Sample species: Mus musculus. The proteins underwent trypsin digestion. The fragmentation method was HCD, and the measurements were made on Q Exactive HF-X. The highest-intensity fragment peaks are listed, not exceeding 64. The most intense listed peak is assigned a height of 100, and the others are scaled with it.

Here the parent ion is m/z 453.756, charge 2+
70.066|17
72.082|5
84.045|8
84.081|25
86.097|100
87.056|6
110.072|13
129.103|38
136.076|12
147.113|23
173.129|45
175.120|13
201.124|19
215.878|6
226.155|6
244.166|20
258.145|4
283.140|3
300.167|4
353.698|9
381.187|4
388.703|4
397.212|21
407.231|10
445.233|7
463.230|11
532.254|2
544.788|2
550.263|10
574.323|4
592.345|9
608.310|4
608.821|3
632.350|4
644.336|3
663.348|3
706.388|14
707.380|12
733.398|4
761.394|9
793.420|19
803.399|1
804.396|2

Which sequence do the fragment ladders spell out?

A precursor at m/z 453.756 with charge 2+ means a neutral mass of 905.497 Da.

The y series is read from the C-terminus and starts from water plus a proton (19.018):
y1 147.113: +128.095 = K
y2 244.166: +97.053 = P
y3 407.231: +163.065 = Y
y5 592.345: +185.114 = maybe G + K; order not shown
y6 706.388: +114.043 = N
y7 793.420: +87.032 = S
End of the y ladder to MH+: 113.08 = L/I

b ions, from the N-terminus, starting at a proton (1.007):
b2 201.124: +200.117 = maybe L/I + S, or T + V; order not shown
b? 663.348: +462.224 = an open gap
Whole peptide (MH+, less water) minus the last b ion: 225.15 = maybe K + P; order not shown

Together the steps give LSN[185.114]YPK, with each open stretch written as its mass. L stands for leucine or isoleucine, which have the same mass.

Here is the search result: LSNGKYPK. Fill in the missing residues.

The gap of 185.114 is GK, calculated 185.116.
Total: 905.497 Da calculated, 905.497 Da from the precursor.

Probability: 99%
Peaks accounted for: 70.07 -> immonium P, 84.08 -> immonium K-NH3, 86.10 -> immonium L/I, 87.06 -> immonium N, 129.10 -> y1-H2O, 136.08 -> immonium Y, 147.11 -> y1, 173.13 -> a2, 201.12 -> b2, 226.16 -> y2-H2O, 244.17 -> y2, 300.17 -> int NGK, 353.70 -> y6(2+), 388.70 -> y7-NH3(2+), 397.21 -> y7(2+), 407.23 -> y3, 463.23 -> int NGKY, 592.35 -> y5, 663.35 -> b6, 706.39 -> y6, 793.42 -> y7